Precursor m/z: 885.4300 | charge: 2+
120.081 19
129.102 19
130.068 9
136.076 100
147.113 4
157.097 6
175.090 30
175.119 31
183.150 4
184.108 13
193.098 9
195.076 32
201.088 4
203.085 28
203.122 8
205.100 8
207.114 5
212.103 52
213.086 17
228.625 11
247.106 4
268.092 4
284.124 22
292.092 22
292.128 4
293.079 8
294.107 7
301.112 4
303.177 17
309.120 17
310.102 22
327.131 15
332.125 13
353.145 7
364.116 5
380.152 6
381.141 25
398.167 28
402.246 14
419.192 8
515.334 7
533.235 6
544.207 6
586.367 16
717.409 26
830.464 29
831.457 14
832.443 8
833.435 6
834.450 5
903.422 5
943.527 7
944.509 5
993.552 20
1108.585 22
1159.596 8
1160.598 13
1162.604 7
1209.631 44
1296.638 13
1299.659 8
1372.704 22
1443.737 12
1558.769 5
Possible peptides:
- NPDAYTDYLMAIVGAR - confident
PTMs: none; Elemental formula: C78H120N20O25S; Calculated mass: 1768.8454 Da; Mass error: +0.0 ppm; Matched intensity: 69%; Observed mass: 1768.845 Da; Order not shown by the fragments: N1-P2, Y8-L9, G14-A15
What each peak is: [(136.08, "imm(Y)"), (212.10, "b2"), (1209.63, "y11"), (195.08, "b2-NH3"), (175.12, "y1"), (175.09, "MA-CO internal"), (203.09, "MA internal"), (398.17, "b4"), (717.41, "y7"), (381.14, "b4-NH3"), (284.12, "PDA internal"), (1108.59, "y10"), (1372.70, "y12"), (310.10, "b3-NH3"), (993.55, "y9"), (129.10, "VG-CO internal"), (303.18, "y3"), (213.09, "PD internal"), (309.12, "b3-H2O"), (586.37, "y6"), (327.13, "b3"), (402.25, "y4"), (184.11, "a2"), (1443.74, "y13"), (515.33, "y5"), (157.10, "VG internal"), (544.21, "b5-NH3"), (380.15, "b4-H2O"), (1558.77, "y14")]

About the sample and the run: Proteolysis was carried out with trypsin. Peptides were fragmented with HCD and the spectra were recorded on Q Exactive HF.